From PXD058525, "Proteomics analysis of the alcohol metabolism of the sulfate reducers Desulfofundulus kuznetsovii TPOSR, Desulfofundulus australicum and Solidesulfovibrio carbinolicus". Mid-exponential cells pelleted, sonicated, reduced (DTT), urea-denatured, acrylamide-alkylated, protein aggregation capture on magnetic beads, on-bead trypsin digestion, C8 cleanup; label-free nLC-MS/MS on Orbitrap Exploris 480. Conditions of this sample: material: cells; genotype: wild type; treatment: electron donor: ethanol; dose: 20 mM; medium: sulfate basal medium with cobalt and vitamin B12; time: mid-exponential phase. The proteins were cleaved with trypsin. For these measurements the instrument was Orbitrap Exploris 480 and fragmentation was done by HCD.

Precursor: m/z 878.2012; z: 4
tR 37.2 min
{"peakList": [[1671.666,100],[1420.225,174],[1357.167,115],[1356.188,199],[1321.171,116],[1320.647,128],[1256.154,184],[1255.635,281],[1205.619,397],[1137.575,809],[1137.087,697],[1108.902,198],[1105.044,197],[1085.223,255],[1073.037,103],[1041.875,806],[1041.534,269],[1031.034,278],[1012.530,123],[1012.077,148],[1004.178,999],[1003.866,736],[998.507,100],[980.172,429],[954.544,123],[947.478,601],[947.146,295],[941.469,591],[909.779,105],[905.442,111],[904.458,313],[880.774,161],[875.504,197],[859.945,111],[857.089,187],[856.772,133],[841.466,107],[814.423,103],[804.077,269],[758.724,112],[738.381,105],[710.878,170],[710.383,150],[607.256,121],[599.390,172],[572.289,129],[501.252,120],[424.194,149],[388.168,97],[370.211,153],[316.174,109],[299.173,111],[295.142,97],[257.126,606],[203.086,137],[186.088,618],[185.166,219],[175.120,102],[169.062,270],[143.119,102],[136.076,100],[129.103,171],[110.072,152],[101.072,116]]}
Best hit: GQAMLAVQAMVHPDERLNEPYFHFEPLTIR
Match confidence: 0.99
Monoisotopic mass: 3508.7384 Da; Precursor error: +10.6 ppm; Bonds covered: 15 of 29; Protein: Uncharacterized protein (C3Y92_09730, A0A4P6HK34); Protein positions: 28-57; Precursor neutral mass: 3508.776 Da; Residues whose order the peaks leave open: G1-Q2, M10-V11, P13-D14, E15-E19, P20-H23, F24-E25, P26-I29
Assignments:
immonium Q	101.072
immonium H	110.072
immonium Y	136.076
b2-17	169.062
y1	175.120
b2	186.088
AM internal	203.086
b3	257.126
AVQ internal	299.173
AML internal	316.174
AVQA internal	370.211
b4	388.168
b5	501.252
b6	572.289
y5	599.390
y11(2+)	710.383
y11(2+)+i	710.878
y19(3+)	804.077
y7	875.504
y21(3+)	880.774
y22(3+)	904.458
y23(3+)	947.146
y23(3+)+i	947.478
y24(3+)	980.172
y16(2+)	1031.034
y26(3+)	1041.534
y26(3+)+i	1041.875
y27(3+)	1085.223
y28(3+)	1108.902
y18(2+)	1137.087
y19(2+)	1205.619
y21(2+)	1320.647
y22(2+)	1356.188
y23(2+)	1420.225